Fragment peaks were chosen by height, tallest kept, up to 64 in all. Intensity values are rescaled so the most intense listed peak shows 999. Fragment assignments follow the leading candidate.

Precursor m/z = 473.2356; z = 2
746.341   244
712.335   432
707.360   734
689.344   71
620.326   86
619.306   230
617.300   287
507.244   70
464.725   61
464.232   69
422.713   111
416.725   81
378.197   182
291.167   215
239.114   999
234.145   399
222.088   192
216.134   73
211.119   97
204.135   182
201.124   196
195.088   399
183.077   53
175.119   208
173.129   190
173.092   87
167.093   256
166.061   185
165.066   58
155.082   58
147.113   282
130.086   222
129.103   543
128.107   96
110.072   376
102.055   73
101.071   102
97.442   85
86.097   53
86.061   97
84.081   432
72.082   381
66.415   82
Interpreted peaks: 147.113 -> y(1) +K, 204.135 -> y(2) +G, 291.167 -> y(3) +S, 378.197 -> y(4) +S, 507.244 -> y(5) +E, 620.326 -> y(6) +I, 707.360 -> y(7) +S, 422.713 -> y(8) 2+ +H, 239.114 -> b(2) +TH, 129.103 -> y(1)-H2O, 130.086 -> y(1)-NH3, 689.344 -> y(7)-H2O, 211.119 -> a(2), 464.232 -> p-H2O 2+, 464.725 -> p-NH3 2+, 173.129 -> internal-SI-CO, 201.124 -> internal-SI, 84.081 -> imm. K-NH3, 86.097 -> imm. L/I, 102.055 -> imm. E, 110.072 -> imm. H
Best candidate: THSIESSGK (prob. 99%)
Formula: C38H64N12O16
Calculated monoisotopic mass: 944.4563 Da
Mass error: +0.3 ppm
From protein: Dual specificity mitogen-activated protein kinase kinase 4 (Map2k4, P47809)
Residues: 76-84

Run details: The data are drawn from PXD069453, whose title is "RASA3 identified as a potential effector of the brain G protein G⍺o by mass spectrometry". Biological source: Mus musculus. Conditions of this sample: material: whole brain lysate immunoprecipitate; treatment: anti-Gαo IP, GDP; dose: 100 µM nucleotide; extract: gel plug in-gel tryptic digest. Digestion of the proteins employed trypsin. The instrument in this experiment was Q Exactive Plus.